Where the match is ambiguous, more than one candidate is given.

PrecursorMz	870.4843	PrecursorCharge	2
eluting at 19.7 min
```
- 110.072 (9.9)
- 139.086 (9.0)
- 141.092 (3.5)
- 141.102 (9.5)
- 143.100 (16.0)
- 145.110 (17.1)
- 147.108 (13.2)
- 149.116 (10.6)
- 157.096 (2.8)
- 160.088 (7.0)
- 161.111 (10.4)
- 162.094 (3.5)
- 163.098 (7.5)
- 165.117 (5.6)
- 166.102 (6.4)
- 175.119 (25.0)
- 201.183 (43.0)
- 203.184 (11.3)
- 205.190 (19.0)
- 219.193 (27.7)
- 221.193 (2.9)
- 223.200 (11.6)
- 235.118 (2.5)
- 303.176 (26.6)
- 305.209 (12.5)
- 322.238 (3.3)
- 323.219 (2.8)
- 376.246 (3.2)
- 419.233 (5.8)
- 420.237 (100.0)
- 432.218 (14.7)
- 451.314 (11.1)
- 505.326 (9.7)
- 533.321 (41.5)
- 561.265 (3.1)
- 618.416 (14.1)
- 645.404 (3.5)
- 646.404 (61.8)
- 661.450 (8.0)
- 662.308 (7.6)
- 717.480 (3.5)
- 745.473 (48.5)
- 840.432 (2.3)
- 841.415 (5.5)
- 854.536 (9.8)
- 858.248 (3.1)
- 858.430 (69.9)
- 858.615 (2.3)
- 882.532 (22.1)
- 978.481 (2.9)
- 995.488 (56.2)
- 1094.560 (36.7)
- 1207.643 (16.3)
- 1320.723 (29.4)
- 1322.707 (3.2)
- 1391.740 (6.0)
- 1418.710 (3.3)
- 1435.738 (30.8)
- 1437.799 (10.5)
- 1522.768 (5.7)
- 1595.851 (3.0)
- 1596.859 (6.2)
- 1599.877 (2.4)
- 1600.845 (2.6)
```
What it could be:
  [iTRAQ8plex]-DLLVHPVTEEGAR (secure, 99%)
Modified residues: an iTRAQ 8-plex tag on the N-terminus
Formula: C69[13C]7H126N21[15N]O24
Explained intensity: 64%
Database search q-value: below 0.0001
Observed mass: 1738.954 Da
Residues the ladder does not order: P6-V7, G11-A12
Peak assignments: 110.072: H immonium, 175.119: y1+, 235.118: internal-HP, 303.176: y3+, 305.209: tag ion, 420.237: b1+, 432.218: y4+, 505.326: a2+, 533.321: b2+, 561.265: y5+, 618.416: a3+, 646.404: b3+, 662.308: y6+, 717.480: a4+, 745.473: b4+, 854.536: a5+, 858.430: y8+, 882.532: b5+, 995.488: y9+, 1094.560: y10+, 1207.643: y11+, 1320.723: y12+, 1437.799: b10+

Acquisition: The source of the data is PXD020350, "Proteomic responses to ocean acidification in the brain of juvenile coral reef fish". The sample derives from Acanthochromis polyacanthus. The sample: material: whole brain; time: juvenile, 5 weeks old; extract: protein, tryptic peptides, SCX fractionated; mixed channels: control and elevated CO2 (short-term, long-term, inter-generational) for sensitive and tolerant parental phenotypes. Protease: trypsin. The experiment used Q Exactive HF as its mass spectrometer.